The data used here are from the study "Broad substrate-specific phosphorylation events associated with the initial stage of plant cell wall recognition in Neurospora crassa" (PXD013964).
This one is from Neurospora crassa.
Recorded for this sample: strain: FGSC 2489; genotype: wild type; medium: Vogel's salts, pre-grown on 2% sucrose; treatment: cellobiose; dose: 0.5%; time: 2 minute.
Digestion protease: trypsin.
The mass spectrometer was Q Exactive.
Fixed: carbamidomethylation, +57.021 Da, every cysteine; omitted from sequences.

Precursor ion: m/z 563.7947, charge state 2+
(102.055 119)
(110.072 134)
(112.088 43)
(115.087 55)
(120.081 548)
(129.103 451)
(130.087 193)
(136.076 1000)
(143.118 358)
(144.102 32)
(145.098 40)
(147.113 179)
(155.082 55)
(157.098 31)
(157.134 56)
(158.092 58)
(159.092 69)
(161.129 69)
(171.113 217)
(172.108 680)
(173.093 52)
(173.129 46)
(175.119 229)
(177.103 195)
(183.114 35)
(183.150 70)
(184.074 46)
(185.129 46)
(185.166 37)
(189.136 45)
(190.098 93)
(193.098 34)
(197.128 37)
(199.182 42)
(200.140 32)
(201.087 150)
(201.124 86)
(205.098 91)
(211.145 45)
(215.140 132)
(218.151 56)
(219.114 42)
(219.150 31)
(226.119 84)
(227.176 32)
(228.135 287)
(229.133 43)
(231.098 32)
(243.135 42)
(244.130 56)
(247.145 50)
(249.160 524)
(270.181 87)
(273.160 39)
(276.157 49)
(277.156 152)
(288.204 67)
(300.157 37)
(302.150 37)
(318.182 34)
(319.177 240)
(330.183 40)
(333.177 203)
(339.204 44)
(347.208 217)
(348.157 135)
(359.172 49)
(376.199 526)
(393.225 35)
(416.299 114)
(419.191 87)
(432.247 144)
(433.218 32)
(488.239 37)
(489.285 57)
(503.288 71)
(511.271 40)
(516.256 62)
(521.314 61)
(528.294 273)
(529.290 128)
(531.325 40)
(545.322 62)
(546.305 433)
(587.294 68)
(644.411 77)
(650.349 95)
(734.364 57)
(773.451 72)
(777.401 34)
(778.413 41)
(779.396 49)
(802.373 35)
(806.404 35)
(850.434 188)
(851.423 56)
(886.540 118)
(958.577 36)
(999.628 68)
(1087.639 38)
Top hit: no reliable match
Precursor neutral mass: 1125.575 Da